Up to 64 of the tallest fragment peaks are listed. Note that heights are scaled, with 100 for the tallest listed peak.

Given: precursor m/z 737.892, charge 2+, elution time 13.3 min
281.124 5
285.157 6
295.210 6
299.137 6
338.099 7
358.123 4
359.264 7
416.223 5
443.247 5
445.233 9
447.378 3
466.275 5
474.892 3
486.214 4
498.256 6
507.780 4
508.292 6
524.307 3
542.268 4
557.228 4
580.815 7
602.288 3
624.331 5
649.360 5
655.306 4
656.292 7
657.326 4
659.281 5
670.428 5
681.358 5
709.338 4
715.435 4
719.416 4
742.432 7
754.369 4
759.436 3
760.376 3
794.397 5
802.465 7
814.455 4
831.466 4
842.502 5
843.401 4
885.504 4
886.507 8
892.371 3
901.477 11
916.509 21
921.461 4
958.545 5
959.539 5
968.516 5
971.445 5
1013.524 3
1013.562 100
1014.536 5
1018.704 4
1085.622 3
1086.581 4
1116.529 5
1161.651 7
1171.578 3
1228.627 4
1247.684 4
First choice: LNSFPNSIENVLK
Confidence in the match: 0.99
Formula: C66H107N17O21; Matched intensity: 46%; Bond coverage: 8 of 12; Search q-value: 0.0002; From protein: Proteasome activator complex subunit 4 (Psme4, Q5SSW2); Residues the ladder does not order: I8-N10, V11-K13
Peaks accounted for: 1013.56 y9, 916.51 y8, 359.26 y3, 656.29 b6-NH3, 580.82 y10++, 802.47 y7, 299.14 internal-PNS, 624.33 y11++, 281.12 internal-PNS-H2O, 681.36 y12++, 1116.53 b10, 1247.68 y11, 655.31 internal-PNSIEN, 715.44 y6, 542.27 b5-NH3, 760.38 b7

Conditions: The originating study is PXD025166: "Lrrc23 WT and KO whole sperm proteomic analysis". In terms of species, the sample is from Mus musculus. Conditions of this sample: material: sperm; genotype: wild type; extract: urea lysate, trypsin digest. Digestion: trypsin. The instrument in this experiment was timsTOF Pro.